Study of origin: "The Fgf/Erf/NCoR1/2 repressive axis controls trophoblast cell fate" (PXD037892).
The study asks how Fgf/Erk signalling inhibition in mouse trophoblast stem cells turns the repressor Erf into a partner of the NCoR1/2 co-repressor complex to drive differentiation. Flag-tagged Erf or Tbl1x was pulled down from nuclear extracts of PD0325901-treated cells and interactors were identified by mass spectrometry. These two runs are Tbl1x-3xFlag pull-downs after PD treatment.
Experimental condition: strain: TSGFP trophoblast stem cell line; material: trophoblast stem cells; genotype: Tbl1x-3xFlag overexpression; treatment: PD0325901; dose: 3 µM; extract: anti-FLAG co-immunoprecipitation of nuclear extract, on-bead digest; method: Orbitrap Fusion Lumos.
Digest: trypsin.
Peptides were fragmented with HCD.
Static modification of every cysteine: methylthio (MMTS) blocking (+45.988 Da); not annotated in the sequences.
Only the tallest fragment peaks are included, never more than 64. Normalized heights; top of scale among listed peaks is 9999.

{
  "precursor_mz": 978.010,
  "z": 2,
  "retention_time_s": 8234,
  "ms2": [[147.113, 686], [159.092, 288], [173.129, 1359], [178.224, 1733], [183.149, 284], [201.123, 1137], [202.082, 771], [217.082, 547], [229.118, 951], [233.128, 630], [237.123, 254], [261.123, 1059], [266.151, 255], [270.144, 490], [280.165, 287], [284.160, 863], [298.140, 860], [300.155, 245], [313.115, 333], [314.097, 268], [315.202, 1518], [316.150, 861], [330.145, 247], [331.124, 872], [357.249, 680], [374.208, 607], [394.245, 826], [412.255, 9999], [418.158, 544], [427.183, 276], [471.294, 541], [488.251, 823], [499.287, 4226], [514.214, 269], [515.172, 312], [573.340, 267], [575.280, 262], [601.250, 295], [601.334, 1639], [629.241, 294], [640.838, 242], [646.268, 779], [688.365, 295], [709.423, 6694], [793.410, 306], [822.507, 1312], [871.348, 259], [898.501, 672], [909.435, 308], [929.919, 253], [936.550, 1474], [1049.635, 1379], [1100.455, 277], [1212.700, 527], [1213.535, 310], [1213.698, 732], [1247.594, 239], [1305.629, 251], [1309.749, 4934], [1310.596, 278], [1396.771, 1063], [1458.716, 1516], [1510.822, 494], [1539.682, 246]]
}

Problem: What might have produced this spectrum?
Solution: LDSENSPYLNLPISPPAK - very strong, 99%

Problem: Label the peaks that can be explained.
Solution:
ion	m/z
y(1)	147.113
a(2)	201.123
internal-NS	202.082
internal-SE	217.082
b(2)	229.118
internal-PY-CO	233.128
internal-PY	261.123
internal-PPA	266.151
b(3)-H2O	298.140
internal-SEN-H2O	313.115
y(3)	315.202
b(3)	316.150
internal-SEN	331.124
internal-PYL	374.208
y(4)-H2O	394.245
y(4)	412.255
internal-SENS	418.158
b(4)-H2O	427.183
internal-PYLN	488.251
y(5)	499.287
internal-PYLNL	601.334
b(6)-NH3	629.241
b(6)	646.268
y(7)	709.423
y(8)	822.507
y(9)	936.550
y(10)	1049.635
y(11)	1212.700
y(11) 13C	1213.698
y(12)	1309.749
y(13)	1396.771
y(14)	1510.822

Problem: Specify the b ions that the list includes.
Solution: b2, b3 and b6.

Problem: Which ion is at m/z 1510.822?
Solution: m/z 1510.822 is identified as y(14), representing the last 14 residues (NSPYLNLPISPPAK), charge 1+.